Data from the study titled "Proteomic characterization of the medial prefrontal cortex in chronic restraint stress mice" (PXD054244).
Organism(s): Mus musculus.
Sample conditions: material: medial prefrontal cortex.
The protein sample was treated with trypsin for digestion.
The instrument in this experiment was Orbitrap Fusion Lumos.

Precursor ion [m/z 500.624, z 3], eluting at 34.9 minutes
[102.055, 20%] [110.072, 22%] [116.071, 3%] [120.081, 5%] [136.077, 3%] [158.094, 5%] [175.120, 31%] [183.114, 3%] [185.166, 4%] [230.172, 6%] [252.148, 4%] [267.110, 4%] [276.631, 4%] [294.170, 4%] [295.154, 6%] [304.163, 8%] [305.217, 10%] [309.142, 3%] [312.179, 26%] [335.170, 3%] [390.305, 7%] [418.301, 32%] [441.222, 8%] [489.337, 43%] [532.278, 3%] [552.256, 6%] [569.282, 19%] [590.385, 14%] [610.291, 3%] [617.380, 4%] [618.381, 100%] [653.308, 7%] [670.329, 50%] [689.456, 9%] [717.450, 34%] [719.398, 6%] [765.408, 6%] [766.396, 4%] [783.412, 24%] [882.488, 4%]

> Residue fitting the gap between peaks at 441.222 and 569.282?
Gap: 128.060 | Match: glutamine (Q) | Residue mass: 128.059

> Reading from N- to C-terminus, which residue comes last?
Arginine (R)

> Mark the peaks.
618.38 b3+, 670.33 y5+, 489.34 b2+, 717.45 b4+, 418.30 b1+, 175.12 y1+, 312.18 y2+, 783.41 y6+, 110.07 imm(H), 102.06 imm(E), 569.28 y4+, 590.39 a3+, 305.22 cleaved tag, 689.46 a4+, 441.22 y3+, 390.31 a1+, 653.31 y5-NH3+, 552.26 y4-NH3+, 765.41 y6-H2O+, 295.15 y2-NH3+, 158.09 y1-NH3+, 882.49 y7+, 267.11 EH internal, 294.17 y2-H2O+, 276.63 y4-NH3++

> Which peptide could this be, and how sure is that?
(tmtpro)-LAEVLTQEHR
Certainty: 0.99